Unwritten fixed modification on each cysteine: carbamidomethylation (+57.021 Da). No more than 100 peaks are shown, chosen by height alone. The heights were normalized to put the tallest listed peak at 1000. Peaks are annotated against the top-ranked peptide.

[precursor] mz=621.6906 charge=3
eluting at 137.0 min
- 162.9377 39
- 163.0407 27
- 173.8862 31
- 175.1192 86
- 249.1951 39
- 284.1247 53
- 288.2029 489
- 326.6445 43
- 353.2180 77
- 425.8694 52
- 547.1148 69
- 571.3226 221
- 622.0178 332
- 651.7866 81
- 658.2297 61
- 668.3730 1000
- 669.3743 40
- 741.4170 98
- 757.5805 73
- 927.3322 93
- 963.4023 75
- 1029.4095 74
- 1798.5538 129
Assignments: {"668.3730": "y6+", "288.2029": "y2+", "571.3226": "y5+", "741.4170": "b6+", "175.1192": "y1+", "353.2180": "b3-H2O+", "284.1247": "int(PAD)", "669.3743": "y6+ 13C"}
Sequences that fit:
#1 (ac)-SKLEQILILDPPADLR	90%
PTMs: acetylation on the N-terminus
Chemical formula: C84H143N21O26
Precursor error: -0.7 ppm
Observed mass: 1862.050 Da

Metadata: The enzyme used for digestion was trypsin. Measured on Q Exactive.